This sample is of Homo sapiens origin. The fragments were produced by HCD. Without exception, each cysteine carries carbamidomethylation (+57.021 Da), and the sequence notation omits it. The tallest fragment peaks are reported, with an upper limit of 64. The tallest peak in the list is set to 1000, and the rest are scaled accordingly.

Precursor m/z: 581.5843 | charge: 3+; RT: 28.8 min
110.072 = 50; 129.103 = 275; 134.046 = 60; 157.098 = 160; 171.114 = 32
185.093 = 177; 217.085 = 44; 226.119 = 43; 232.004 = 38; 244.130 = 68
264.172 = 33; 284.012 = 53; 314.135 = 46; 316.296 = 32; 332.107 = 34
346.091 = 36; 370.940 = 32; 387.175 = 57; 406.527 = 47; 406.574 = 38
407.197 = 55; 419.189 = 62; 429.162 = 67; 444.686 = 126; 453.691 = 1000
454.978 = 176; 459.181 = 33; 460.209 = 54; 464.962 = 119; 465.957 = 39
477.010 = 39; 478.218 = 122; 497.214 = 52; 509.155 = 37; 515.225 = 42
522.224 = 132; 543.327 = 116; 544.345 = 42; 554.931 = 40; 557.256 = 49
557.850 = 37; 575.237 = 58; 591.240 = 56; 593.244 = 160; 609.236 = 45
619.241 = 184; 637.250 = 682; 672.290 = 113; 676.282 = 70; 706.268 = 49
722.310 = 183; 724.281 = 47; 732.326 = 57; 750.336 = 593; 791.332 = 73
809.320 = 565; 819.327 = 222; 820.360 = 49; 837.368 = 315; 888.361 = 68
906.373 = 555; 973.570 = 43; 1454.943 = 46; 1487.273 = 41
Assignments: 134.046: y1, 157.098: internal-SP-CO, 185.093: internal-SP, 217.085: y2-H2O, 244.130: internal-DK, 264.172: a2, 314.135: internal-PSE, 332.107: y3-H2O, 346.091: internal-DDD, 407.197: b3, 419.189: b7(2+), 429.162: internal-PSED, 444.686: y8-H2O(2+), 453.691: y8(2+), 460.209: y4-H2O, 478.218: y4, 509.155: internal-YDDD, 522.224: b4, 557.256: internal-PSEDK, 575.237: y5-H2O, 593.244: y5, 619.241: b5-H2O, 637.250: b5, 672.290: internal-PSEDKD, 732.326: b6-H2O, 750.336: b6, 809.320: y7, 837.368: b7, 888.361: y8-H2O, 906.373: y8
Peptide matches:
1. KYDDDISPSEDKDTD (confidence 98%)
Molecular formula: C71H107N17O34
Theoretical neutral mass: 1741.7166 Da
Matched intensity: 71%
Cleavages seen: 9 of 14
Protein's organism: Homo sapiens
Measured neutral mass: 1741.731 Da
Residues the ladder does not order: K1-D3, S9-E10, K12-T14